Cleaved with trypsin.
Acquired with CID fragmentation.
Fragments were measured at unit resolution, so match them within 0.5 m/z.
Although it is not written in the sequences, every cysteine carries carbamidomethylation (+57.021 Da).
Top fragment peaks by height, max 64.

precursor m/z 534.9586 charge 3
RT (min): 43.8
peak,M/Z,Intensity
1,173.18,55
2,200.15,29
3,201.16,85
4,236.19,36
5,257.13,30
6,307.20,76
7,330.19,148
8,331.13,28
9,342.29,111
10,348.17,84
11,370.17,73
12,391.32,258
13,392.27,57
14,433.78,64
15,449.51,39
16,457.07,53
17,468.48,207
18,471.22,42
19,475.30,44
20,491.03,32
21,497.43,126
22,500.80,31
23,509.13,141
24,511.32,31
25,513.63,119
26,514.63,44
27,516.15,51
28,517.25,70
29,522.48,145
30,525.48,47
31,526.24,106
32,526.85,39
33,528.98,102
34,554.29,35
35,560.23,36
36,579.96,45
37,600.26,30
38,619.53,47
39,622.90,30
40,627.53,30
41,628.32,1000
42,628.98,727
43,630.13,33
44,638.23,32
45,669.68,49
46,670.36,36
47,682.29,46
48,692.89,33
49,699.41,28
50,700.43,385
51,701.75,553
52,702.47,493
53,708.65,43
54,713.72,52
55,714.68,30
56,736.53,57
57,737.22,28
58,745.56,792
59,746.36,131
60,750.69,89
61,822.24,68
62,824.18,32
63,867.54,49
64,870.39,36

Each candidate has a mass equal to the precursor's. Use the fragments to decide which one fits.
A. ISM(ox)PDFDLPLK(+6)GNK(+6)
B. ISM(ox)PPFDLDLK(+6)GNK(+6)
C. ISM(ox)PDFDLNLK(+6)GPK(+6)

C
The b and y ion matches total 10 for A, 6 for B and 12 for C.

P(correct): 99%
Explained peaks: 173.18 -> a2; 201.16 -> b2; 307.20 -> y3; 330.19 -> b3-18; 348.17 -> b3; 391.32 -> y7(2+); 468.48 -> b8(2+) or y12(3+); 497.43 -> y13(3+); 513.63 -> y9-18(2+) or y9-17(2+); 522.48 -> y9(2+); 528.98 -> precursor-18(3+); 554.29 -> y5; 560.23 -> b5; 579.96 -> y10(2+); 628.32 -> y11(2+); 701.75 -> y12(2+); 745.56 -> y13(2+); 822.24 -> b7